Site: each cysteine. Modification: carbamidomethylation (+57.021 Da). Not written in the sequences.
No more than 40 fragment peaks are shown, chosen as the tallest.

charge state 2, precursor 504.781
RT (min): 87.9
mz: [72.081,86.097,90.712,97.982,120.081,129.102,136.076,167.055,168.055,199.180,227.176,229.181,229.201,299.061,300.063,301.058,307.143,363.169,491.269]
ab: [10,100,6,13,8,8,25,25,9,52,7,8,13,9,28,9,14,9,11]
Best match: LLYQALCK
Reliability: 90%
Close rivals: -
Modifications: only the fixed ones
Molecular formula: C46H77N11O12S
Theoretical neutral mass: 1007.5474 Da
Bond coverage: 3 of 7
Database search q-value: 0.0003
Protein: Probable mitochondrial pyruvate carrier 2 (mpc-2, O01578)
Organism: Caenorhabditis elegans
Measured neutral mass: 1007.547 Da
Order taken from the database: Y3-Q4, A5-L6, C7-K8
Fragment annotation:
m/z 307.143: y2+
m/z 491.269: y4+
m/z 227.176: b2+
m/z 129.102: y1-H2O+
m/z 199.180: a2+
m/z 363.169: int(YQA)
m/z 86.097: Imm-L/I
m/z 136.076: Imm-Y

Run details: Taxonomy: Caenorhabditis elegans. The sample: material: whole animals, neuronal proteins labelled by TurboID; genotype: pkc-1(nj3) loss of function; pan-neuronal TurboID; time: young adult; extract: streptavidin-enriched proteins, total peptides. Digestion: trypsin. The spectra come from Q Exactive HF, and fragmentation was by HCD.